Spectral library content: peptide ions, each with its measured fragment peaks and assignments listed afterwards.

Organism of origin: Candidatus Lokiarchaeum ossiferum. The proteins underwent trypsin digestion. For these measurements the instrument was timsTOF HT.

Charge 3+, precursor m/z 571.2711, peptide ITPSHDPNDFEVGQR
Masse 215.1265 Int. 5
Masse 303.1773 Int. 6 "y2"
Masse 360.1852 Int. 5
Masse 437.1714 Int. 14
Masse 437.1819 Int. 6 "int(PSHD)"
Masse 447.1815 Int. 6
Masse 455.6829 Int. 5
Masse 456.7400 Int. 5
Masse 459.2595 Int. 12
Masse 459.2708 Int. 23 "y4"
Masse 492.2182 Int. 6
Masse 499.8894 Int. 11
Masse 514.5959 Int. 7
Masse 514.9361 Int. 8
Masse 546.2834 Int. 5
Masse 550.9108 Int. 6
Masse 561.5865 Int. 7
Masse 564.2557 Int. 6
Masse 564.6003 Int. 6
Masse 568.3018 Int. 6
Masse 588.3146 Int. 23 "y5"
Masse 588.7681 Int. 7 "y10++"
Masse 639.3413 Int. 6
Masse 657.2979 Int. 9 "y11++"
Masse 670.3427 Int. 7
Masse 711.3186 Int. 5
Masse 735.3819 Int. 10 "y6"
Masse 740.3473 Int. 7 "y13-H2O++"
Masse 741.3252 Int. 5
Masse 741.8297 Int. 6
Masse 749.3366 Int. 65 "y13++"
Masse 749.3492 Int. 36
Masse 749.8386 Int. 100 "y13++ M+1"
Masse 763.3050 Int. 15
Masse 771.3917 Int. 22
Masse 771.9180 Int. 6
Masse 777.8331 Int. 6
Masse 799.8677 Int. 6 "y14++"
Masse 800.3660 Int. 15
Masse 1061.4940 Int. 18 "y9"
Assignment confidence: 0.99